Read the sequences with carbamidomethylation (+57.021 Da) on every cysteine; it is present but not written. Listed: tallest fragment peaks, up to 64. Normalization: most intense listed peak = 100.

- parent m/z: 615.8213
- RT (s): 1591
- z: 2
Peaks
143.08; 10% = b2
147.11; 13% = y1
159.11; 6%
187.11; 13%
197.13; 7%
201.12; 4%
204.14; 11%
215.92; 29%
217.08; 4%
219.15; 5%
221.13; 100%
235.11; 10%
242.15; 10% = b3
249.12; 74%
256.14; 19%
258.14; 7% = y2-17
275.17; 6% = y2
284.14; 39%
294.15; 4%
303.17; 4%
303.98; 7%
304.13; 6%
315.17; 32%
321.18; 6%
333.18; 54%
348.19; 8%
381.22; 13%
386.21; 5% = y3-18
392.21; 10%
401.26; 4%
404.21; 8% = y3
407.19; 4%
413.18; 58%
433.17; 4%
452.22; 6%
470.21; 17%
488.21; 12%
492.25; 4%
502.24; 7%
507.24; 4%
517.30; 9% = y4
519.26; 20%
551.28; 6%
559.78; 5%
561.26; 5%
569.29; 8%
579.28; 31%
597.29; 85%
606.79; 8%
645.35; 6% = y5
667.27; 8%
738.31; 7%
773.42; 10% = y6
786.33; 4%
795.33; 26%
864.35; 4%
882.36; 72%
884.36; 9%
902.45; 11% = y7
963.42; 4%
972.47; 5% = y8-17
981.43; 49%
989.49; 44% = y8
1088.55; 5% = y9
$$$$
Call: AAVSEQQLEQK
Probability: 90%
Other possibilities: -
PTMs: none | Chemical formula: C51H87N15O20 | Calculated monoisotopic mass: 1229.6252 Da | Bond coverage: 9 of 10 | Protein match: Nuclear receptor corepressor 1 (NCOR1, A0AAA9RZH3) | Protein positions: 1920-1930 | Organism: Bos taurus | Observed mass: 1229.628 Da

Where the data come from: In terms of species, the sample is from Bos taurus. Recorded for this sample: material: testes parenchyma. The proteins were cleaved with trypsin. Tandem mass spectra were obtained on Q Exactive by means of HCD fragmentation.